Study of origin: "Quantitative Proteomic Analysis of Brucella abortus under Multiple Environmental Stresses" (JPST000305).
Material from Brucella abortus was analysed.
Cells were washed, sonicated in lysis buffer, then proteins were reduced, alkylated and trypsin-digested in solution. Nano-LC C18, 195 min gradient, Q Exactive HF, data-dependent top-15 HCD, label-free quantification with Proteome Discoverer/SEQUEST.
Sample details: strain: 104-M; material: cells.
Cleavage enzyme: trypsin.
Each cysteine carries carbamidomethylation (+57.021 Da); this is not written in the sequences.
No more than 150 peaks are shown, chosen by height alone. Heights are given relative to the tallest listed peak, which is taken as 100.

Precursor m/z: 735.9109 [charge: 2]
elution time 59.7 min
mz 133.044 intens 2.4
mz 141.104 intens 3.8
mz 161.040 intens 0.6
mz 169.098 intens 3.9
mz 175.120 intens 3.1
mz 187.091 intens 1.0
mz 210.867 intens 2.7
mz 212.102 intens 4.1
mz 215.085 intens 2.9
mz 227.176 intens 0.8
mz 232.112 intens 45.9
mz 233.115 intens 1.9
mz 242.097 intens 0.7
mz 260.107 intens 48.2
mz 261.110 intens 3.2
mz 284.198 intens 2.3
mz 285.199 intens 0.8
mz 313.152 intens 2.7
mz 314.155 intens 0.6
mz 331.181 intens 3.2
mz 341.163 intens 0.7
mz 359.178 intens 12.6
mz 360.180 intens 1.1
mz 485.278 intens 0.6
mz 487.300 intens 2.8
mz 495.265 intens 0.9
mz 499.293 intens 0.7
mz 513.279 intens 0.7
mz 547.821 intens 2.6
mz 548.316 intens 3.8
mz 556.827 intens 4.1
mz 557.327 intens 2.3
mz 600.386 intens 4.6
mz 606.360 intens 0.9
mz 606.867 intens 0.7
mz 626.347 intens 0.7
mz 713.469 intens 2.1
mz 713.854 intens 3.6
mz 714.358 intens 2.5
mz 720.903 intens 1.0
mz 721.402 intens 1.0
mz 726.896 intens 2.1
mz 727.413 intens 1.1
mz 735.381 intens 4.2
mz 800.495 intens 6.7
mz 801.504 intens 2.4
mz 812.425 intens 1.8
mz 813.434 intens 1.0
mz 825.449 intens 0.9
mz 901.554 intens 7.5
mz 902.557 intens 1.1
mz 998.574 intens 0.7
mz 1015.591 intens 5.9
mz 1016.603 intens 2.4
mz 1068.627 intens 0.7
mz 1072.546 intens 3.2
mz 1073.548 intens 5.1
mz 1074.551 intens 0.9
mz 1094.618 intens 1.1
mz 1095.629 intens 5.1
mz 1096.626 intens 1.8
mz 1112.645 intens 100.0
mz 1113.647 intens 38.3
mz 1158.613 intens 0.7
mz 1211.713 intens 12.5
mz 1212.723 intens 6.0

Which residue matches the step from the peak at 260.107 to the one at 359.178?
The spacing of 99.071 matches valine (V), whose residue mass is 99.068.

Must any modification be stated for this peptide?
No, none.

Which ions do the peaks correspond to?
mz,ion
1112.645,y10
260.107,b2
232.112,a2
1113.647,y10 M+1
359.178,b3
1211.713,y11
901.554,y8
800.495,y7
1212.723,y11 M+1
1015.591,y9
600.386,y5
556.827,y10++
212.102,PN internal
548.316,y10-NH3++
261.110,b2 M+1
331.181,a3
175.120,y1
487.300,y4
313.152,PNT internal
547.821,y10-H2O++
801.504,y7 M+1
1016.603,y9 M+1
133.044,a1
557.327,y10++ M+1
713.469,y6
233.115,a2 M+1
902.557,y8 M+1
360.180,b3 M+1
606.360,y11++
227.176,LI internal
998.574,y9-NH3
341.163,b3-H2O
499.293,y9-H2O++
242.097,b2-H2O
606.867,y11++ M+1
314.155,PNT internal M+1

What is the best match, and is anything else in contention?
CVVPNTSLIQALR (confidence 0.99)

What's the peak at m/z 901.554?
The annotation at m/z 901.554 is y8, which stands for the last 8 residues (TSLIQALR), charge 1+.

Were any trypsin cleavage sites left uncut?
There are none.

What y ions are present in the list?
y1, y4, y5, y6, y7, y8, y9, y10 and y11.

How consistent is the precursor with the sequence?
Computed m/z 735.9085, giving +3.3 ppm error.